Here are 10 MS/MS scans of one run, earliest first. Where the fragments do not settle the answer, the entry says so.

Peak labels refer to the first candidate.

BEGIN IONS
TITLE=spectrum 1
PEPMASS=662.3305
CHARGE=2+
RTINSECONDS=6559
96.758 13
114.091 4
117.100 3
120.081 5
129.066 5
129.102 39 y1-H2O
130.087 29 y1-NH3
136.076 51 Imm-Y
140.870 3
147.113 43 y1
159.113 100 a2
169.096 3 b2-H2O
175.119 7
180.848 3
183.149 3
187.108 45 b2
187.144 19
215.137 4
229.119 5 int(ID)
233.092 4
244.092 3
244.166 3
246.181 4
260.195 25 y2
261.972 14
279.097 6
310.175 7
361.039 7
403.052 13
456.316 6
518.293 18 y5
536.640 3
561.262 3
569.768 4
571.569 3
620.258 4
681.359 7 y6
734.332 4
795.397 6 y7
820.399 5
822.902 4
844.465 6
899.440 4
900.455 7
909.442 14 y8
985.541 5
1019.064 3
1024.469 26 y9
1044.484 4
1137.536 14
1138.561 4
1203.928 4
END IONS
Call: SVIDNNYGNSIK (prob. 99%)

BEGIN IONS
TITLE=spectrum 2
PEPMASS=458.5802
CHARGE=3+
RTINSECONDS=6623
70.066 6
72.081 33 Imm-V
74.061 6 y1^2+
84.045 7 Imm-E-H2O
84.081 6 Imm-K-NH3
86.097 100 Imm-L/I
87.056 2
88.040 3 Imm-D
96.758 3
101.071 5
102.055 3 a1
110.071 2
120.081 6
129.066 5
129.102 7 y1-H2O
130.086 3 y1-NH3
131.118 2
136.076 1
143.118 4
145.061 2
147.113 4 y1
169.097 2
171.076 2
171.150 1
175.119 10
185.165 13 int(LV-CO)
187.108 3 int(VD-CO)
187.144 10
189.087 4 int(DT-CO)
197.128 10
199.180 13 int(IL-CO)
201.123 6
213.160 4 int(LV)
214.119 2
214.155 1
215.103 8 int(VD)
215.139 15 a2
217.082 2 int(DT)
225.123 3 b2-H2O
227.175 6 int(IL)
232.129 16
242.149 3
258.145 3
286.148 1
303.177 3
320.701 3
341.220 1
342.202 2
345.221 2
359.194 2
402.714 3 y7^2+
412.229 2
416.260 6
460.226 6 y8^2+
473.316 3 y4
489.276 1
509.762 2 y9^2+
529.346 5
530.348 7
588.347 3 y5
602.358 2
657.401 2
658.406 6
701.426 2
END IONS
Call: EILVDTDDGIRK (prob. 99%)
Probable second peptide in the scan: SGLQIIQR/2 at m/z 457.77, with b2 145.061, y1 175.119, b3 258.145, y2 303.177, y3 416.260, y4 529.346, y5 657.401

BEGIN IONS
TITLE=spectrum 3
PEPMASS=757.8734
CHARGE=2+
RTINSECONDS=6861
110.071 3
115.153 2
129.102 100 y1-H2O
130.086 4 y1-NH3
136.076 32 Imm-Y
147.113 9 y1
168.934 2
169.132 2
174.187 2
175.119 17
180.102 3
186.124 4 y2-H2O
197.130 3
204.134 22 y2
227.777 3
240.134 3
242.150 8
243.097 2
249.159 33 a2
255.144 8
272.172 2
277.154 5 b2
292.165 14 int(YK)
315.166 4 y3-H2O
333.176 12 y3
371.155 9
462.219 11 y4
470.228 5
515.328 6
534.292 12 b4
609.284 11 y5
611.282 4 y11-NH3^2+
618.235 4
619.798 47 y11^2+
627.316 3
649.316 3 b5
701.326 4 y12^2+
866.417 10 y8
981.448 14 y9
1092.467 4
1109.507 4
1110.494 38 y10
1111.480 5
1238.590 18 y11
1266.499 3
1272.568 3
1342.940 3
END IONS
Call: LYKEDGSLFEEGK (prob. 99%)

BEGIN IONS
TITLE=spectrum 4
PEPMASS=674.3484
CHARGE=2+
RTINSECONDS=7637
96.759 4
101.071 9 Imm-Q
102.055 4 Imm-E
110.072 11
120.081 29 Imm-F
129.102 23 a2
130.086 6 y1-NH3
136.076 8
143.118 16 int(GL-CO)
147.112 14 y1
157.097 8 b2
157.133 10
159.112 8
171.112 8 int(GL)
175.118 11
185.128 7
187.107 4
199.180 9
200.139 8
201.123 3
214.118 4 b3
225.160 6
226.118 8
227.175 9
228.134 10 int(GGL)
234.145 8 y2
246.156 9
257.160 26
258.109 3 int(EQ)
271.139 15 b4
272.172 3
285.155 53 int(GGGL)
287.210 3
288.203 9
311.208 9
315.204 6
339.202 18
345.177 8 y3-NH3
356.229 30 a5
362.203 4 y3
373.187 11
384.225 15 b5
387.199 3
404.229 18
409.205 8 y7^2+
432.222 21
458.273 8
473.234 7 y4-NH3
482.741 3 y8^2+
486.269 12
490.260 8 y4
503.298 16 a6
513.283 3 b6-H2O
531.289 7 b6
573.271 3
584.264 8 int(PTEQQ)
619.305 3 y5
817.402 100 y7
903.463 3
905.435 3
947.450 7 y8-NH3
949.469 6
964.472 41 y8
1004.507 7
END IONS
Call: VGGGLFPTEQQSK (prob. 99%)

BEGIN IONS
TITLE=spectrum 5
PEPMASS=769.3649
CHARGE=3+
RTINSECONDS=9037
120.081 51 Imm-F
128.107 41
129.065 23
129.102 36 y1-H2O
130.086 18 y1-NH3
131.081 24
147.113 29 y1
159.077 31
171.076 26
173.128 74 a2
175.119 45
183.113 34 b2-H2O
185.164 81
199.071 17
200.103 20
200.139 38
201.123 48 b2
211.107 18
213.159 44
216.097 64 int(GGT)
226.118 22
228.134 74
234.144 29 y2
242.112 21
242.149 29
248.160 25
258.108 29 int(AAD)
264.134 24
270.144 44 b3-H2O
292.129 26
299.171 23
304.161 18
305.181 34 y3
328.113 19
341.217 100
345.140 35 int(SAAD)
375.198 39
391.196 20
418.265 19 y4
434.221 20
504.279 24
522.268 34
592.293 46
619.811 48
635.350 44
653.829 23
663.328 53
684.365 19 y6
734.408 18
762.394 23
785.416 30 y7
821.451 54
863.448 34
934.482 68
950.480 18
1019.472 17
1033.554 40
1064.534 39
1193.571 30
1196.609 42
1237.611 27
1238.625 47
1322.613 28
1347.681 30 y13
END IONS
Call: VTSAADDGNQGGTSFITHEIASK (prob. 90%)
Probable second peptide in the scan: VIQYVATVAGTGETK/2 at m/z 768.92, with b2 213.159, y2 248.160, b3 341.217, y4 434.221, b4 504.279, y6 592.293, y7 663.328, y8 762.394, y9 863.448, y10 934.482, y11 1033.554, y12 1196.609

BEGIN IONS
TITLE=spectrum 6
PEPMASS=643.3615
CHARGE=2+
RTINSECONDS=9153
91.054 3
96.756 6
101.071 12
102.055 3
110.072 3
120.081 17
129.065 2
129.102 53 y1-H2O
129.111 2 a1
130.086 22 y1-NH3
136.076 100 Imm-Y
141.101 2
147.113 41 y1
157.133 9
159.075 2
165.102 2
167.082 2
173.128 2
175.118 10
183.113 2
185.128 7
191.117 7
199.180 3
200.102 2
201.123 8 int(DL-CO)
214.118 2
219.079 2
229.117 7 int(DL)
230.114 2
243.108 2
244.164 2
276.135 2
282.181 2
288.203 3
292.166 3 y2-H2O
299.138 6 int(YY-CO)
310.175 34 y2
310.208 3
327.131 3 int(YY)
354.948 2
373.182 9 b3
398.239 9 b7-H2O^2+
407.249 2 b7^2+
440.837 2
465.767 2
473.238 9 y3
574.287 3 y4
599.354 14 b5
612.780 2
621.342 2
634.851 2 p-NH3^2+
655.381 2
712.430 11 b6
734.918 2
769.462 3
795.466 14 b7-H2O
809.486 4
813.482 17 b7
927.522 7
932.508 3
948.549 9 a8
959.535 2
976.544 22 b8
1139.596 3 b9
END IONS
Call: RTDLLLTYYK (prob. 99%)

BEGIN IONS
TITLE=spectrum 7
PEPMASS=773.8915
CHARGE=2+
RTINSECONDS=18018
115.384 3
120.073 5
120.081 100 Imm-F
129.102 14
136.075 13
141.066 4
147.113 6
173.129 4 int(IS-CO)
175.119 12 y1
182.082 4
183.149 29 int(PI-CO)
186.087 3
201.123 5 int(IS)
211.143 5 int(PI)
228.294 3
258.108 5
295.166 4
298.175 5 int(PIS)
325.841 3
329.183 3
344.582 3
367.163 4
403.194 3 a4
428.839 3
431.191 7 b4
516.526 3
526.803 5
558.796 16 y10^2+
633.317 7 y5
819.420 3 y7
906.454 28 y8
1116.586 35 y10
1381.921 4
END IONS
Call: (pyro)-QTAFPISSVSLEER (prob. 90%)

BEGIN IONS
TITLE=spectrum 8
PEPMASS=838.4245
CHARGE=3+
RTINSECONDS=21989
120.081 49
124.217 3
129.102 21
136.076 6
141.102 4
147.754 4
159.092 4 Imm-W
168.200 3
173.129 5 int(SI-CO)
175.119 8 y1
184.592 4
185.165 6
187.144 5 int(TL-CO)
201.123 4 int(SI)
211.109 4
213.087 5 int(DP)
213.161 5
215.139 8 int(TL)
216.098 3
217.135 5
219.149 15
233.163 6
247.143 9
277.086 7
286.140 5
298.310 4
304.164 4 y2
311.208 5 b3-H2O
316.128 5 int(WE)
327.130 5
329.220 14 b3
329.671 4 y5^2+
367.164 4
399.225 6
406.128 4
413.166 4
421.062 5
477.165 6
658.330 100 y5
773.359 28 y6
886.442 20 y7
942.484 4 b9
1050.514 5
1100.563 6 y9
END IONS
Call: KSIPASEQTVEDGATLLDPAWER (prob. 90%)

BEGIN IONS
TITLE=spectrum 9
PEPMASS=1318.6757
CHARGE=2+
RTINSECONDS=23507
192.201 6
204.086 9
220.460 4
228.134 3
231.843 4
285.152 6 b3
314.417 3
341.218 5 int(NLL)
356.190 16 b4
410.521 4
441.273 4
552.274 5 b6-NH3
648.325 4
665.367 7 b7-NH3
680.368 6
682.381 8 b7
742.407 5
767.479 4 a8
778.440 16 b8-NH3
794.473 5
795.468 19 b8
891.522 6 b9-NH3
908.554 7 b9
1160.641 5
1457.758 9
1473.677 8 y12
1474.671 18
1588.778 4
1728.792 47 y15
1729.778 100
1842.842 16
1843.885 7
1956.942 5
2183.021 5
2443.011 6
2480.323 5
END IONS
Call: AVNAVNLLLPGTPTTYYGEEINMR (prob. 90%)

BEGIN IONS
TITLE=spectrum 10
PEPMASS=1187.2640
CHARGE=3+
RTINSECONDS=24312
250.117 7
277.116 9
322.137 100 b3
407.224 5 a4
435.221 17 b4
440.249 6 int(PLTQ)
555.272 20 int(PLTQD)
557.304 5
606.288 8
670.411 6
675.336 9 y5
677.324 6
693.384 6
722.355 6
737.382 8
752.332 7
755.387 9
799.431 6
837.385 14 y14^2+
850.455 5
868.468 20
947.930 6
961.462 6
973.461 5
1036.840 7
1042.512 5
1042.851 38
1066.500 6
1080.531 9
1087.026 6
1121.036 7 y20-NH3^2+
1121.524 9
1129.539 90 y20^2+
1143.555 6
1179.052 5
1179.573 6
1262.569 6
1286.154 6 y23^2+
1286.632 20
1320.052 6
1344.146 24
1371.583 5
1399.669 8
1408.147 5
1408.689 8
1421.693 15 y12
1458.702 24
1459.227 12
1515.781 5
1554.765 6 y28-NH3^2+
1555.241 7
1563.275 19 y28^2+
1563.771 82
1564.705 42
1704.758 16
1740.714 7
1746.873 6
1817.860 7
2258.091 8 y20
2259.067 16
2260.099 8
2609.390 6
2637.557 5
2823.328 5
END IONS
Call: TGYLPLTQDSLIPGPIGYHDYQGIAVDENERK (prob. 60%)

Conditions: Material from Trichoplax sp. H2 was analysed. Sample details: material: whole animals. Digestion of the proteins employed trypsin. The measurements used Q Exactive as the mass spectrometer and HCD for fragmentation.